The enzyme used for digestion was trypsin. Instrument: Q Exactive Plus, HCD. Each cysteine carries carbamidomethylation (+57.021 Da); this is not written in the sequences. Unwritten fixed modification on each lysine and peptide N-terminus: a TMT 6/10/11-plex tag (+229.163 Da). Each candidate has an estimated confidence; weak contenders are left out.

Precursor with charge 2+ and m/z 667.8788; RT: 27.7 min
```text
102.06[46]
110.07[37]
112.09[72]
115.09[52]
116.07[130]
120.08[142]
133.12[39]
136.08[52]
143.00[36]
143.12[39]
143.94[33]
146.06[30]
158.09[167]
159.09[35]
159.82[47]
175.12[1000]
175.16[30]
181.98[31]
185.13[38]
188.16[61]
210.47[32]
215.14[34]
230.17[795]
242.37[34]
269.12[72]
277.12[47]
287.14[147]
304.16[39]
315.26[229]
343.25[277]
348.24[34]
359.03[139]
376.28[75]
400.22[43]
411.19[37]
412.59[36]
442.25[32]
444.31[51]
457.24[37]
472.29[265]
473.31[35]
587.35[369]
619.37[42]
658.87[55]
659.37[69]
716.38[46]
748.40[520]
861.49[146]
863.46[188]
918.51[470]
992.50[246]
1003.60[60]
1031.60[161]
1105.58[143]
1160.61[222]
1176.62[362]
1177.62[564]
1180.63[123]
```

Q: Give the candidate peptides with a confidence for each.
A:
1. LEFELGLER (99%)

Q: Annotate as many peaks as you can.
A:
y1+: 175.12
y2+: 304.16
y5+: 587.35
y7+: 863.46
y8+: 992.50
b1+: 343.25
b2+: 472.29
b3+: 619.37
b4+: 748.40
b5+: 861.49
b6+: 918.51
b7+: 1031.60
y1-NH3+: 158.09
y2-NH3+: 287.14
y3-NH3+: 400.22
y4-NH3+: 457.24
a1+: 315.26
a2+: 444.31
a7+: 1003.60
p-H2O++: 658.87
EF internal: 277.12
immonium E: 102.06
immonium R-NH3: 112.09
immonium F: 120.08
cleaved tag: 230.17
p-H2O++ isotope: 659.37